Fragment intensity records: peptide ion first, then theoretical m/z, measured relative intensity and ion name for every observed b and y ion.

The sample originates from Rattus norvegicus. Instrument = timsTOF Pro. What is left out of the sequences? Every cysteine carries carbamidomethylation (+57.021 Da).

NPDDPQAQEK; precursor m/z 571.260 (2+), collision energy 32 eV
1) 475.251 661 "y4+"
2) 603.310 647 "y5+"
3) 700.362 999 "y6+"
4) 815.389 844 "y7+"
5) 930.416 703 "y8+"

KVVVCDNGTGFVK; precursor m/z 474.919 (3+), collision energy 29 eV
1) 246.181 715 "y2+"
2) 327.239 148 "b3+"
3) 426.307 965 "b4+"
4) 450.271 738 "y4+"
5) 551.319 613 "y5+"
6) 586.338 999 "b5+"
7) 608.340 647 "y6+"
8) 701.365 579 "b6+"
9) 722.383 102 "y7+"
10) 837.410 114 "y8+"
11) 1177.567 431 "b11+"

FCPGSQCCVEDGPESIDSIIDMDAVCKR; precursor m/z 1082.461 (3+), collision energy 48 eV
1) 308.106 774 "b2+"
2) 374.692 774 "y6++"
3) 463.245 709 "y3+"
4) 554.268 408 "y9++"
5) 633.350 870 "y5+"
6) 677.271 333 "b6+"
7) 748.377 999 "y6+"
8) 811.897 537 "y14++"
9) 837.302 537 "b7+"
10) 879.418 881 "y7+"
11) 953.456 118 "y17++"
12) 994.444 215 "y8+"
13) 1075.491 666 "y19++"
14) 1096.401 226 "b9+"
15) 1107.529 817 "y9+"
16) 1285.056 881 "y22++"
17) 1340.470 483 "b11+"
18) 1349.085 505 "y23++"
19) 1397.492 430 "b12+"
20) 1469.638 698 "y26++"